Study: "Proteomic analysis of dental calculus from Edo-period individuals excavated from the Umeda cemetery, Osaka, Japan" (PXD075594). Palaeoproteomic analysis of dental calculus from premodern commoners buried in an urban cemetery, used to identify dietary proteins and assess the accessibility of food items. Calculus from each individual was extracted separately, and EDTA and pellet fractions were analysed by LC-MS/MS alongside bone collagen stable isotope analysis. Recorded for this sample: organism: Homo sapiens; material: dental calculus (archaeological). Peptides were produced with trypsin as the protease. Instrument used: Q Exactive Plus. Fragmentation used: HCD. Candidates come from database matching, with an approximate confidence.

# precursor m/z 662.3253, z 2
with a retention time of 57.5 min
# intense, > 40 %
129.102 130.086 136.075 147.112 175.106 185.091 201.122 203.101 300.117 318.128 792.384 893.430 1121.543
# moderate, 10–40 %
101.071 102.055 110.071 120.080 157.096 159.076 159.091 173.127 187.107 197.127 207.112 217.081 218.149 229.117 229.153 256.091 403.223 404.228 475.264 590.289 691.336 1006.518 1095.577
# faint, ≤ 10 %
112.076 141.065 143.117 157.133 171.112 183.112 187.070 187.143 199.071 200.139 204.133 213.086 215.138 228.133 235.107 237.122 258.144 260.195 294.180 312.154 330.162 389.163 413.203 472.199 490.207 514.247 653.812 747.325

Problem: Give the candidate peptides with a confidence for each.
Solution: TTDITTTDAWAK [99%]

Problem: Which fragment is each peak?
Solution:
147.112 y1
218.149 y2
404.228 y3
475.264 y4
590.289 y5
691.336 y6
792.384 y7
893.430 y8
1006.518 y9
1121.543 y10
203.101 b2
318.128 b3
129.102 y1-H2O
130.086 y1-NH3
200.139 y2-H2O
201.122 y2-NH3
185.091 b2-H2O
300.117 b3-H2O
413.203 b4-H2O
514.247 b5-H2O
175.106 a2
653.812 precursor-NH3²⁺
159.076 internal DA-CO
187.070 internal DA
187.143 internal IT-CO
197.127 internal IT-H2O
199.071 internal TD-H2O
215.138 internal IT
217.081 internal TD
229.117 internal DI
312.154 internal TDI-H2O
330.162 internal TDI
389.163 internal TTDA
159.091 imm. W

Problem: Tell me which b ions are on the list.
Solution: b2 and b3.

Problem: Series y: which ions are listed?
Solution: y1, y2, y3, y4, y5, y6, y7, y8, y9 and y10.